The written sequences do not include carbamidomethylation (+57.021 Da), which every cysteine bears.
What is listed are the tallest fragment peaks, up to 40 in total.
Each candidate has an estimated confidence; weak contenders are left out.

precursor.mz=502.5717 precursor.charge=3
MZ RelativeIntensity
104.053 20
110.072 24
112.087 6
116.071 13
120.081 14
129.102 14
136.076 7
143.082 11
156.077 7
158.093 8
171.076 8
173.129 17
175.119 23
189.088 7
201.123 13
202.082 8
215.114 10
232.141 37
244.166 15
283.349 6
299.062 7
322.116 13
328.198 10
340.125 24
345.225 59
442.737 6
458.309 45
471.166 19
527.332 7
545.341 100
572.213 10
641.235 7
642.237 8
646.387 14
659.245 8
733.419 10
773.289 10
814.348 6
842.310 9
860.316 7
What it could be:
1) SDHMTSNSTSLLGR (prob. 0.99)
PTMs: none
Chemical formula: C59H100N20O24S
Calculated mass: 1504.6940 Da
Share of listed intensity explained: 83%
Protein match: Vesicle-associated membrane protein-associated protein A (VAPA, A0A8P4G5P0)
Organism: Dicentrarchus labrax
Residues whose order the peaks leave open: S1-H3
Labelled peaks: 104.05 (immonium M), 110.07 (immonium H), 112.09 (immonium R-NH3), 158.09 (y1-NH3), 171.08 (internal TS-H2O), 173.13 (internal SL-CO), 175.12 (y1), 189.09 (internal TS), 201.12 (internal SL), 202.08 (internal SN), 215.11 (y2-NH3), 232.14 (y2), 322.12 (b3-H2O), 328.20 (y3-NH3), 340.13 (b3), 345.23 (y3), 458.31 (y4), 471.17 (b4), 527.33 (y5-H2O), 545.34 (y5), 572.21 (b5), 641.24 (b6-H2O), 646.39 (y6), 659.25 (b6), 733.42 (y7), 773.29 (b7), 842.31 (b8-H2O), 860.32 (b8)

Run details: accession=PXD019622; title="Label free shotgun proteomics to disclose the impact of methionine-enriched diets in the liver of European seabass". Biological source: Dicentrarchus labrax. Recorded for this sample: material: liver; time: 85 days of feeding. The protein sample was treated with trypsin for digestion. Spectrometer: Q Exactive.